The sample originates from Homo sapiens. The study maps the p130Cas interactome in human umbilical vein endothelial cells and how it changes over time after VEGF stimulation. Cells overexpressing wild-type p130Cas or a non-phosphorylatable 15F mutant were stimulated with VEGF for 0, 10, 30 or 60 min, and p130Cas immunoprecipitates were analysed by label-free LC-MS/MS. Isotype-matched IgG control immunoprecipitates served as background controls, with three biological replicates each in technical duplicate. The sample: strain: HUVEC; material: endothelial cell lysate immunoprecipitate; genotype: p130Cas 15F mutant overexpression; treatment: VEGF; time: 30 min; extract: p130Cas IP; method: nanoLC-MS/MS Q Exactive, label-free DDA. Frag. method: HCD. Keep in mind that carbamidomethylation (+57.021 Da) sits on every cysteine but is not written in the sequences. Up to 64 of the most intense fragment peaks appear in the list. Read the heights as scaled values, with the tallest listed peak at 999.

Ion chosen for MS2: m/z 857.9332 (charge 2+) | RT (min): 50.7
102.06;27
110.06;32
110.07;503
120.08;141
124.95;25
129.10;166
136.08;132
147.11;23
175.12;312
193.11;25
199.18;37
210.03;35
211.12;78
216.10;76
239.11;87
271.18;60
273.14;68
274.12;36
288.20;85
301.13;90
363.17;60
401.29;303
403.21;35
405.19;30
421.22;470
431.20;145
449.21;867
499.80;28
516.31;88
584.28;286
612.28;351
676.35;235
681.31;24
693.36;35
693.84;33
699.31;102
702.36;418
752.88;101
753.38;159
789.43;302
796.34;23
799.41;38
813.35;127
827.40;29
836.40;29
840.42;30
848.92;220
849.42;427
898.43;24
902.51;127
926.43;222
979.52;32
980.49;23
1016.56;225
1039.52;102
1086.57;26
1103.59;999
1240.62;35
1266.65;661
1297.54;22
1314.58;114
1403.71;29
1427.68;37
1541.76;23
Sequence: [Gln->pyro-Glu]-QVTHYSNLLCDLLR, 99%
Modifications: cyclisation to pyroglutamate on the N-terminus
Bonds covered: 12 of 13
Protein: Breast cancer anti-estrogen resistance protein 1 (BCAR1, P56945)
Residues: 811-824
Protein's organism: Homo sapiens
Observed mass: 1713.852 Da
Residues the ladder does not order: Q1-V2
Fragment annotation:
102.06;27 n/a
110.06;32 n/a
110.07;503 imm. H
120.08;141 n/a
124.95;25 n/a
129.10;166 n/a
136.08;132 imm. Y
147.11;23 n/a
175.12;312 y1+
193.11;25 n/a
199.18;37 n/a
210.03;35 n/a
211.12;78 TH-CO internal
216.10;76 n/a
239.11;87 TH internal
271.18;60 y2-NH3+
273.14;68 HY-CO internal
274.12;36 LC internal
288.20;85 y2+
301.13;90 HY internal
363.17;60 n/a
401.29;303 y3+
403.21;35 n/a
405.19;30 n/a
421.22;470 a4+
431.20;145 b4-H2O+
449.21;867 b4+
499.80;28 n/a
516.31;88 y4+
584.28;286 a5+
612.28;351 b5+
676.35;235 y5+
681.31;24 b6-H2O+
693.36;35 y11-H2O++
693.84;33 y11-NH3++
699.31;102 b6+
702.36;418 y11++
752.88;101 y12++
753.38;159 y12++ iso1
789.43;302 y6+
796.34;23 n/a
799.41;38 n/a
813.35;127 b7+
827.40;29 n/a
836.40;29 n/a
840.42;30 n/a
848.92;220 p-H2O++
849.42;427 p-NH3++
898.43;24 n/a
902.51;127 y7+
926.43;222 b8+
979.52;32 n/a
980.49;23 n/a
1016.56;225 y8+
1039.52;102 b9+
1086.57;26 y9-NH3+
1103.59;999 y9+
1240.62;35 n/a
1266.65;661 y10+
1297.54;22 b11-NH3+
1314.58;114 b11+
1403.71;29 y11+
1427.68;37 b12+
1541.76;23 n/a